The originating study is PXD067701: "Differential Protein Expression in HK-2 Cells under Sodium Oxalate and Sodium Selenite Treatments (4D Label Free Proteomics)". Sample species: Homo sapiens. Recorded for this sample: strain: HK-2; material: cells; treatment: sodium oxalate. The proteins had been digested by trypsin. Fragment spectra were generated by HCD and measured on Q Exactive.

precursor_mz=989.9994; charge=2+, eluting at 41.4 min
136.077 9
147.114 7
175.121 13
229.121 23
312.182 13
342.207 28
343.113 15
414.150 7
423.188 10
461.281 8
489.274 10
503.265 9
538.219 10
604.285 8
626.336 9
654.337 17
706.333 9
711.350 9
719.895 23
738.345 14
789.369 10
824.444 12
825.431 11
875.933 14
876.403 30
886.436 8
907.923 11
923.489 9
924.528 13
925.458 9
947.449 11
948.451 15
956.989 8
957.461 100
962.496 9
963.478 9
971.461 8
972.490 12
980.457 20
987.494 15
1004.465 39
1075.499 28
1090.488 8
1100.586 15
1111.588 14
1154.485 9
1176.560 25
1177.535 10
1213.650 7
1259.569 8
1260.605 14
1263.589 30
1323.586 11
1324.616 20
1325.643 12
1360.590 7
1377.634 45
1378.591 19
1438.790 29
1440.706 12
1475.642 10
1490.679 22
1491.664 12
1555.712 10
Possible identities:
  VELFLNSTAGASGGAYEHR, probability 99%
Mods: none | Calculated mass: 1977.9545 Da | Backbone bonds with an ion: 14 of 18 | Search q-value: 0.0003 | Protein match: Heterogeneous nuclear ribonucleoprotein H (HNRNPH1, P31943) | Protein's organism: Homo sapiens | Observed mass: 1977.984 Da | Stretches of unproven order: V1-E2, G13-A15, Y16-E17
Fragment assignments:
136.08,imm. Y
175.12,y1
229.12,b2
312.18,y2
342.21,b3
461.28,a4
489.27,b4
604.29,y4
789.37,y7
875.93,y17++
876.40,y8
947.45,y9
1004.47,y10
1075.50,y11
1176.56,y12
1263.59,y13
1360.59,y14-NH3
1377.63,y14
1490.68,y15